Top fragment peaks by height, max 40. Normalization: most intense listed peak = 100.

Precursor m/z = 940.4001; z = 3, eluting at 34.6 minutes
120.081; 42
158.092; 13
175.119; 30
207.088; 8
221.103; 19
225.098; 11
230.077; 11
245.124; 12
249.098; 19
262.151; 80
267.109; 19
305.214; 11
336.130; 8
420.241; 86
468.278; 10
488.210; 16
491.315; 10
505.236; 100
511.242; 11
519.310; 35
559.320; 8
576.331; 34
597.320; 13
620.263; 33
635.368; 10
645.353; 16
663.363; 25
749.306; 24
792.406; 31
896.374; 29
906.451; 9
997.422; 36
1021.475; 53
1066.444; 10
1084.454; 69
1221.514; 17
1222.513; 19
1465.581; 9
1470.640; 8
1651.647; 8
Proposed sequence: (tmtpro)-DVGSENDFADDEHSTFEDNESR
Estimated confidence: 0.99
Chemical formula: C109[13C]7H168N30[15N]2O50
Monoisotopic mass: 2818.1763 Da
Error: +0.8 ppm
Share of listed intensity explained: 92%
Bond coverage: 18 of 21
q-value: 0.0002
Observed mass: 2818.178 Da
Stretches of unproven order: A9-D10, D11-E12, N19-E20
Annotation:
m/z 120.081: imm. F
m/z 158.092: y1-NH3
m/z 175.119: y1
m/z 207.088: internal-HS-H2O
m/z 225.098: internal-HS
m/z 230.077: internal-ND
m/z 245.124: y2-NH3
m/z 249.098: internal-EH-H2O
m/z 262.151: y2
m/z 267.109: internal-EH
m/z 305.214: cleaved tag
m/z 420.241: b1
m/z 488.210: y4-NH3
m/z 491.315: a2
m/z 505.236: y4
m/z 519.310: b2
m/z 576.331: b3
m/z 620.263: y5
m/z 635.368: a4
m/z 645.353: b4-H2O
m/z 663.363: b4
m/z 749.306: y6
m/z 792.406: b5
m/z 896.374: y7
m/z 906.451: b6
m/z 997.422: y8
m/z 1021.475: b7
m/z 1066.444: y9-H2O
m/z 1084.454: y9
m/z 1221.514: y10
m/z 1222.513: y10 13C
m/z 1465.581: y12
m/z 1651.647: y14

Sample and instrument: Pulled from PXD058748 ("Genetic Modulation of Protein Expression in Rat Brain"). The sample is from Rattus norvegicus. Sample conditions: material: whole brain. For digestion, trypsin was used. Fragment spectra were generated by HCD and measured on Orbitrap Fusion.